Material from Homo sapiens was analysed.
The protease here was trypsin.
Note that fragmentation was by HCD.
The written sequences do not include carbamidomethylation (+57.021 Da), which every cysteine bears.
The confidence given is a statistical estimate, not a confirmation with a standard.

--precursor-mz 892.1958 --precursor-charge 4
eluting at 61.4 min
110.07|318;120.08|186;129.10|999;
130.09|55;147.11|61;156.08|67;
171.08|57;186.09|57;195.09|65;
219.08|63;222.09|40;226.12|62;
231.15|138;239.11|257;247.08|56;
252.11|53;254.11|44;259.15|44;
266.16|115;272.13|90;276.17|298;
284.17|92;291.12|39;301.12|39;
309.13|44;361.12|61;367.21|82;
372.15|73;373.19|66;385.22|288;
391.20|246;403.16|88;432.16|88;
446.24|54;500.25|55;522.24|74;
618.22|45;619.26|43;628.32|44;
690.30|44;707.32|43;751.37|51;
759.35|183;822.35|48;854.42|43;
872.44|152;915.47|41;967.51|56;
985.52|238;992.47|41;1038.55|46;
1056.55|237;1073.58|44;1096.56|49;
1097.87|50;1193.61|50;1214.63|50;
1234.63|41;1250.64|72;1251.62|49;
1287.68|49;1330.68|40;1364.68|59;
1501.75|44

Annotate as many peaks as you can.
147.11	y1
284.17	y2
385.22	y3
500.25	y4
628.32	y5
759.35	y6
872.44	y7
985.52	y8
1056.55	y9
1193.61	y10
1250.64	y11
1364.68	y12
1501.75	y13
751.37	y13 2+
1287.68	y22 2+
915.47	y24 3+
276.17	b2
391.20	b3
522.24	b4
707.32	b6
822.35	b7
129.10	y1-H2O
130.09	y1-NH3
266.16	y2-H2O
367.21	y3-H2O
854.42	y7-H2O
967.51	y8-H2O
1038.55	y9-H2O
1096.56	y19-NH3 2+
259.15	b2-NH3
373.19	b3-H2O
619.26	b5-NH3
690.30	b6-NH3
403.16	b7-NH3 2+
186.09	internal NA
195.09	internal GH
219.08	internal DM-CO
239.11	internal TH
247.08	internal DM
252.11	internal HN
301.12	internal NAD
309.13	internal HNG
361.12	internal DMN
372.15	internal NADA
432.16	internal DMNA
110.07	imm H
120.08	imm F

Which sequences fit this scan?
FKDMNADAVFAFQLRNPVHNGHALLMQDTHK
Estimated confidence: 99%

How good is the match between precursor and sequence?
m/z calculated: 892.1950. Resulting error: +1.0 ppm.

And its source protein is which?
Bifunctional 3'-phosphoadenosine 5'-phosphosulfate synthase 1 (PAPSS1, O43252), residues 407 to 437.

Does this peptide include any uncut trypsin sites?
Yes: after K2 and R15 (2 in all).